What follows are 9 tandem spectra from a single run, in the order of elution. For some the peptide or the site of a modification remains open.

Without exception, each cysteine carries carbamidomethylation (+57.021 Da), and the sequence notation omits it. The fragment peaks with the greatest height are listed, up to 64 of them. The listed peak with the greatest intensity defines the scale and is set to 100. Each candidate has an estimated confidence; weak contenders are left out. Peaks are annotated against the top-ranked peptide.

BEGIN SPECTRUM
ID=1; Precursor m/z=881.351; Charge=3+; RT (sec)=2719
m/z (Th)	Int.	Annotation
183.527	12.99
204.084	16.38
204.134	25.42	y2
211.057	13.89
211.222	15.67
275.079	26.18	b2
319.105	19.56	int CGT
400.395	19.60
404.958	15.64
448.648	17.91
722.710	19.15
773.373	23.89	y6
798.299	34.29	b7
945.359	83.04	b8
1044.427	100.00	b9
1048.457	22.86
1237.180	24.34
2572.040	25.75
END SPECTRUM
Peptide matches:
1. NCNNHGTFVCGTCACDDKYYGK via the M+1 peak, 90%
PTMs: only the fixed ones | From protein: Integrin beta (MEDL_31257, A0A8S3S6M3) | Neutral mass: 2641.031 Da (M+1 peak)

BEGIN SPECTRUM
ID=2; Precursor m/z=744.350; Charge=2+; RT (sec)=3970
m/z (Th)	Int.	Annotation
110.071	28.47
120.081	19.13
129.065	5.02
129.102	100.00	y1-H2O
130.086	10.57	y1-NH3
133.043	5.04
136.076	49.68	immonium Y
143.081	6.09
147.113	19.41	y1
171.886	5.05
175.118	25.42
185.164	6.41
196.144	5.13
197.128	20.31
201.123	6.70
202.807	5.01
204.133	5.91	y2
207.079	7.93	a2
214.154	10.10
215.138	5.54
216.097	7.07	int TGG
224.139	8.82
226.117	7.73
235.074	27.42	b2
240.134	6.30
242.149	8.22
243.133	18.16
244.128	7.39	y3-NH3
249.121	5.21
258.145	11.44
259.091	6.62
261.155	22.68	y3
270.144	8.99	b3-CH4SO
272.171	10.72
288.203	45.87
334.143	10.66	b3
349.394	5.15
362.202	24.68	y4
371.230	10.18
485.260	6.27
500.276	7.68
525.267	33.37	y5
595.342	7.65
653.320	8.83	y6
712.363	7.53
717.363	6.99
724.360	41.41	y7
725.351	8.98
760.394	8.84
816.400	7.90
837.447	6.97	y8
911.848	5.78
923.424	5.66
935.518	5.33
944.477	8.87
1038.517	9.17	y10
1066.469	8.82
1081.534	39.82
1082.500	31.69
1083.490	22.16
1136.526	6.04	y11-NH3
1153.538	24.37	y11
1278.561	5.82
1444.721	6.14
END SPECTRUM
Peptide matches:
1. M[+15.9949]SVDNSLAQYTGGK via the M+1 peak, 99%
PTMs: oxidation on M1 | From protein: Mitochondrial-processing peptidase subunit alpha (MEDL_49388, A0A8S3U0A7) | Neutral mass: 1486.685 Da (M+1 peak)

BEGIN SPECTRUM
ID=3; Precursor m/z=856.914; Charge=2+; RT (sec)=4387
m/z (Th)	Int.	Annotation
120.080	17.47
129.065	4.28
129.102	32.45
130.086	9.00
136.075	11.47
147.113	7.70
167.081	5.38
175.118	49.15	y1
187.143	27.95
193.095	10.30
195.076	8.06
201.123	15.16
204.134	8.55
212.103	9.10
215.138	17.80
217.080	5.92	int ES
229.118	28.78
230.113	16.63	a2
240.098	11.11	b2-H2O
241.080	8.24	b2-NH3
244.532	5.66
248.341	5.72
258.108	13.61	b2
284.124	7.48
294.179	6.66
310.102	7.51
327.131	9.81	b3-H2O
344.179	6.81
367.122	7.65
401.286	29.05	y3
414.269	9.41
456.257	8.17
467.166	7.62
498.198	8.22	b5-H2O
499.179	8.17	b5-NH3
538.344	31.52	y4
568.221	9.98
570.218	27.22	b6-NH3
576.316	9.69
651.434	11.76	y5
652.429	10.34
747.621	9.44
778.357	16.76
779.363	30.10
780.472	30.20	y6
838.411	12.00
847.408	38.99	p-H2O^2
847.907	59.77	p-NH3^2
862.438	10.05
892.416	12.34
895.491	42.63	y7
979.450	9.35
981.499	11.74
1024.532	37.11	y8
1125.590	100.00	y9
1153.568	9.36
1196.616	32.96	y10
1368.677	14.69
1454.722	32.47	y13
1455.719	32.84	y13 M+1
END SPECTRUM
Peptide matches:
1. QESGNATEDELHLLR via the M+1 peak, 90%
2. QESGN[+0.9840]ATEDELHLLR, 10%
A deamidated peptide is hard to tell from a heavier isotope of the unmodified one.
PTMs: none | From protein: Acyl-CoA dehydrogenase family member 11 (MEDL_67430, A0A8S3VH60) | Neutral mass: 1711.813 Da (M+1 peak)

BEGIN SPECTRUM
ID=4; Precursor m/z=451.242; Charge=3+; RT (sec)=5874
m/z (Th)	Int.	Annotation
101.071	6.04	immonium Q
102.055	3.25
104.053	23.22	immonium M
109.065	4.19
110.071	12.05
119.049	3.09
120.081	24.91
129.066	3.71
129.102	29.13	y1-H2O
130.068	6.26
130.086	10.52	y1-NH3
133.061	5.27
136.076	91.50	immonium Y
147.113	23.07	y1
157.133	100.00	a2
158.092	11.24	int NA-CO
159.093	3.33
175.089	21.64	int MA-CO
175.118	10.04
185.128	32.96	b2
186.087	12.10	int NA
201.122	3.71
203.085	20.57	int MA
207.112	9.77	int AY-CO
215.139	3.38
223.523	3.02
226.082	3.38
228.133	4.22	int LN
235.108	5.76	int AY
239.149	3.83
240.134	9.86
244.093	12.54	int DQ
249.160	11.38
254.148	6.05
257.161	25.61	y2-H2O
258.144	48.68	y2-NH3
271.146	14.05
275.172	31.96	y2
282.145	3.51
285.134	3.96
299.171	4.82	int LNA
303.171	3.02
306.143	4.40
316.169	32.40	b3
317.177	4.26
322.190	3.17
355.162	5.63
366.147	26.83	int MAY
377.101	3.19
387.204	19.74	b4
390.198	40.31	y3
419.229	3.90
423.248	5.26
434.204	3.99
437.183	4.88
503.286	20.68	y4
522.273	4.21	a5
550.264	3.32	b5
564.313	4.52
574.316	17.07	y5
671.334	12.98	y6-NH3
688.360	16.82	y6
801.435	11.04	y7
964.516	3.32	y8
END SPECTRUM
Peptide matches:
1. AIMAYLNAIDQK via the M+1 peak, 99%
PTMs: none | From protein: Glycine cleavage system P protein (MEDL_18607, A0A8S3R8L1) | Neutral mass: 1350.704 Da (M+1 peak)

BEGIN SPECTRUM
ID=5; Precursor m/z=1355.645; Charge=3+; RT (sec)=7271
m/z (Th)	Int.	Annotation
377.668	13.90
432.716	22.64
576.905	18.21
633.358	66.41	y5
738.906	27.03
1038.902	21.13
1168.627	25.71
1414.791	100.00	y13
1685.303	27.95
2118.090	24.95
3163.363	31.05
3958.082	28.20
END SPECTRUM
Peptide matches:
1. IGEGQVIMNCCTGGDWGEEEKADIPSVIAEGKPFEIK via the M+1 peak, 55%
Neutral mass: 4063.913 Da (M+1 peak)

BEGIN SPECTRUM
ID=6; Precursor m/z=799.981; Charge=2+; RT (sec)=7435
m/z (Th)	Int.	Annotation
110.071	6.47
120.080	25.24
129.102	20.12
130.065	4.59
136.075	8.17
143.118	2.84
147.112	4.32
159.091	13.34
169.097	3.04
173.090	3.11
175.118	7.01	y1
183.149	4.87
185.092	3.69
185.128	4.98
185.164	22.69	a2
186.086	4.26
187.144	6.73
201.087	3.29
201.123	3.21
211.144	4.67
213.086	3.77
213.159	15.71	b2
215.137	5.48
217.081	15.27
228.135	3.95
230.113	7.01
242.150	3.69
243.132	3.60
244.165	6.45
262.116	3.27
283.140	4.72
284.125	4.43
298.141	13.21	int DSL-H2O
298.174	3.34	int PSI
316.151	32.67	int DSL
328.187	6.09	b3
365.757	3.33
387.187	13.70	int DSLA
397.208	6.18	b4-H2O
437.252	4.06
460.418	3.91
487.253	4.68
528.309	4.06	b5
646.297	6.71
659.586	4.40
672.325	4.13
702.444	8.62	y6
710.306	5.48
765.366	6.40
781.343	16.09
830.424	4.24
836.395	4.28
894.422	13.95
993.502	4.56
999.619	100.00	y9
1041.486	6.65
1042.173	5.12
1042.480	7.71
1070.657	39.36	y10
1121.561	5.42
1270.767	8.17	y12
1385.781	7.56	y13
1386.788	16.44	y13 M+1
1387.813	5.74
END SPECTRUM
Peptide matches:
1. LVDSLAPSITTILVR via the M+1 peak, 85%
PTMs: none | From protein: Phosphorylase b kinase regulatory subunit (MEDL_35947, A0A8S3SR19) | Neutral mass: 1597.947 Da (M+1 peak)

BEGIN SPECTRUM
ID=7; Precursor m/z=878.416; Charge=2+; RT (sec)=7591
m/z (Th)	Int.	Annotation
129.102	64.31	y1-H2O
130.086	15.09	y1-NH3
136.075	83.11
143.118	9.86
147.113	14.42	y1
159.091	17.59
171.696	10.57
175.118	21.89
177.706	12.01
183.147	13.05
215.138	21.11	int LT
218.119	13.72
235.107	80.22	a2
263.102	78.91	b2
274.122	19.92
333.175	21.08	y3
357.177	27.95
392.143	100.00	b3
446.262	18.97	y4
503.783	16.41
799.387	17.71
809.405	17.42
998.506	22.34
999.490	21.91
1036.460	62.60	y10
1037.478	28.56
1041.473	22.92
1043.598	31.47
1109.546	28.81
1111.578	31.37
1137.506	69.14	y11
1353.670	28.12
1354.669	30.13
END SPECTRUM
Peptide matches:
1. DFEILTGGDMTEIGEK via the M+1 peak, 90%
PTMs: none | From protein: ABC-type glutathione-S-conjugate transporter (MEDL_3617, A0A8S3PYI9) | Neutral mass: 1754.817 Da (M+1 peak)

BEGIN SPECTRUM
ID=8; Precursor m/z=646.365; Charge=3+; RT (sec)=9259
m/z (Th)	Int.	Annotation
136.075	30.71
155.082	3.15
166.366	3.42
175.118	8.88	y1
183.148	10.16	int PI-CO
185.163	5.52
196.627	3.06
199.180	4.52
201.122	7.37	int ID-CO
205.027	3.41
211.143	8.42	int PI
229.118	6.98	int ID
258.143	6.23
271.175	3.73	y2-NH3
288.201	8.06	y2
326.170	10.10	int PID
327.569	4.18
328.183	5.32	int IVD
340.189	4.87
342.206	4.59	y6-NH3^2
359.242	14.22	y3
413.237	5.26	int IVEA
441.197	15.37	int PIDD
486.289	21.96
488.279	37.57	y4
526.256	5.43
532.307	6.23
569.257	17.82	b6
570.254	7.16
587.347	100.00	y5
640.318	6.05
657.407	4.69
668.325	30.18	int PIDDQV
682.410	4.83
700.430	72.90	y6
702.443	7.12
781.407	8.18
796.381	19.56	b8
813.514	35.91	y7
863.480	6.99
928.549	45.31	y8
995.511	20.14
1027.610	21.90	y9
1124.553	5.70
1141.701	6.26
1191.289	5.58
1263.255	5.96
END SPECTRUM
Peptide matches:
1. GAPIDDQVIVDIIVEAIR via the M+1 peak, 98%
PTMs: none | From protein: Sperm flagellar protein 2 (MEDL_24799, A0A8S3S1H1) | Neutral mass: 1936.073 Da (M+1 peak)

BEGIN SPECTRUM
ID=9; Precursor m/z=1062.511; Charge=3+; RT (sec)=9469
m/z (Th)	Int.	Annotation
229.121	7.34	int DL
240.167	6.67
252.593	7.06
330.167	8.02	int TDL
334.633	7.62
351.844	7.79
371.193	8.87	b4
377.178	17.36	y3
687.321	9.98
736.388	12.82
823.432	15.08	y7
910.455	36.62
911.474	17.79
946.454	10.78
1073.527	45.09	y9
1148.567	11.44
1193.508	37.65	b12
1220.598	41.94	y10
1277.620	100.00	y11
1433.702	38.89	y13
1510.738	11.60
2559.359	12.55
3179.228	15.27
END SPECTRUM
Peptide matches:
1. LGEASSATEMTDLIGQFGVGFYSSFLVSDR via the M+1 peak, 90%
PTMs: none | From protein: HSP90B (MEDL_30204, A0A8S3S5L7) | Neutral mass: 3184.511 Da (M+1 peak)

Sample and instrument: Sample origin: Mytilus edulis. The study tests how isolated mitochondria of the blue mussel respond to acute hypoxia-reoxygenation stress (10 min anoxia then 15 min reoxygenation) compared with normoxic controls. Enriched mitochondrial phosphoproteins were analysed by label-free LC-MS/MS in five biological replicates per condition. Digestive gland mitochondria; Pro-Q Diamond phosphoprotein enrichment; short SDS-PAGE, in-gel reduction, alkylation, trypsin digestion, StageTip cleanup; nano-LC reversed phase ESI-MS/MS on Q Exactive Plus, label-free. Sample details: material: digestive gland mitochondria; extract: phosphoprotein enrichment; treatment: hypoxia-reoxygenation (10 min anoxia, 15 min reoxygenation). Enzyme: trypsin.